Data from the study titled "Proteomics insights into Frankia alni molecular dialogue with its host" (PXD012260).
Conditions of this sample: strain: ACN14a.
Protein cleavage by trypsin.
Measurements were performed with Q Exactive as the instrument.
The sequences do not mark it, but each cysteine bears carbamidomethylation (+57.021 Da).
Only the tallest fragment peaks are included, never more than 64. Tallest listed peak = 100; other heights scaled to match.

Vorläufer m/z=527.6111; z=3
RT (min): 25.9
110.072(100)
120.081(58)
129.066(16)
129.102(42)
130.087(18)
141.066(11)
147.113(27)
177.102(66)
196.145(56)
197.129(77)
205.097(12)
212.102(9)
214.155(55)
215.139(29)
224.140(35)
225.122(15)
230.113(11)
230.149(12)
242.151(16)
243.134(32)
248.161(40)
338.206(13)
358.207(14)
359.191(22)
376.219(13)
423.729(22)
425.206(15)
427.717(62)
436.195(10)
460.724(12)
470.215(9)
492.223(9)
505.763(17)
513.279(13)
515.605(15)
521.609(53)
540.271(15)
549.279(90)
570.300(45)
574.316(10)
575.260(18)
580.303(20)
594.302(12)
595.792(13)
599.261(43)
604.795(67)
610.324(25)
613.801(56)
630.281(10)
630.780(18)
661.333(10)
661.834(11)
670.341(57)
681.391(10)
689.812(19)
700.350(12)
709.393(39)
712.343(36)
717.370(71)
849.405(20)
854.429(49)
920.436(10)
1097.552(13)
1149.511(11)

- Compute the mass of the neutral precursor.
  The value is 1579.811 Da, the product of (m/z − 1.00728) and 3.

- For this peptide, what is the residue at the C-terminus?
  K = lysine.

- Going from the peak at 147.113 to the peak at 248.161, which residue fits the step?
  The distance between the peaks is 101.048, which fits the residue mass of threonine (T), 101.048.

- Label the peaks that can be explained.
  110.072 = immonium H | 120.081 = immonium F | 129.102 = y1-H2O | 130.087 = y1-NH3 | 147.113 = y1 | 212.102 = int. QT-H2O | 214.155 = a2 | 215.139 = int. LE-CO | 224.140 = b2-H2O | 225.122 = b2-NH3 | 230.113 = int. QT | 230.149 = y2-H2O | 242.151 = b2 | 243.134 = int. LE | 248.161 = y2 | 338.206 = b3-NH3 | 358.207 = y3-H2O | 359.191 = y6(2+) | 376.219 = y3 | 423.729 = b8-H2O(2+) | 427.717 = y7(2+) | 470.215 = int. FGHQ | 505.763 = y9(2+) | 513.279 = y4 | 521.609 = precursor-H2O(3+) | 540.271 = y10-H2O(2+) | 549.279 = y10(2+) | 570.300 = y5 | 594.302 = b11-H2O(2+) | 604.795 = y11-H2O(2+) | 610.324 = b6-H2O | 613.801 = y11(2+) | 661.333 = y12-H2O(2+) | 661.834 = y12-NH3(2+) | 670.341 = y12(2+) | 709.393 = b7-H2O | 717.370 = y6 | 854.429 = y7 | 1097.552 = y10

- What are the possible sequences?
  QLLESGVHFGHQTK
Assignment confidence: 0.99
Further peaks fit a co-eluting peptide: GFTQNDAHIYCTR/3 at m/z 528.24, with 205.097 = b2 | 436.195 = y3 | 599.261 = y4 | 712.343 = y5 | 849.405 = y6 | 1149.511 = y9